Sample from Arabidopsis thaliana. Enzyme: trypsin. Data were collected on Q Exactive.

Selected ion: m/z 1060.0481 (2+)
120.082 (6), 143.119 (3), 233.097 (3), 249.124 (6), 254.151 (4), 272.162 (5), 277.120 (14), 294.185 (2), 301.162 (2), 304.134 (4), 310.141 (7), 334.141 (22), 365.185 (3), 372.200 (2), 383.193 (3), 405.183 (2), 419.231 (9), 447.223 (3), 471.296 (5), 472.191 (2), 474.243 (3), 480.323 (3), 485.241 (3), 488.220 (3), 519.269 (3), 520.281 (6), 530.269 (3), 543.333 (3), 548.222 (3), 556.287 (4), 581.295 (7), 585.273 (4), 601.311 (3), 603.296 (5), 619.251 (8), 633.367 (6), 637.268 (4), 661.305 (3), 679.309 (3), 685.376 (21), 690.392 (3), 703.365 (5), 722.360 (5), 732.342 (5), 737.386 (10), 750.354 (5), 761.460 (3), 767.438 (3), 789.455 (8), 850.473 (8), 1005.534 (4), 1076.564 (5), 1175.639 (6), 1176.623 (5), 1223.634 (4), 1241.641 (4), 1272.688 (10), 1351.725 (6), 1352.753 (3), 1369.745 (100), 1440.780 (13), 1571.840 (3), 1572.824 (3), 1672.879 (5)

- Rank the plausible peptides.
  FEGITMAPPDPILGVSEAFK [almost certain, 99%]

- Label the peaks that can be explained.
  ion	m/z
y13	1369.745
b3	334.141
y13++	685.376
b2	277.120
y14	1440.780
y7	737.386
y12	1272.688
a4	419.231
y8	850.473
internal-PPD	310.141
y5	581.295
internal-PPDPI	520.281
imm(F)	120.082
y11	1175.639
internal-PPDPIL	633.367
y13-H2O	1351.725
a2	249.124
b7-H2O	732.342
y16	1672.879
internal-GIT	272.162
b7	750.354
a7	722.360
internal-TMA	304.134
internal-GIT-H2O	254.151
y15	1571.840
internal-TM	233.097
b4	447.223
b5-H2O	530.269
b6-H2O	661.305
b6	679.309
internal-PILGV	480.323
y2	294.185

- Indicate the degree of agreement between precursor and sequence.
  The theoretical m/z is 1060.0426, which gives an error of +5.1 ppm.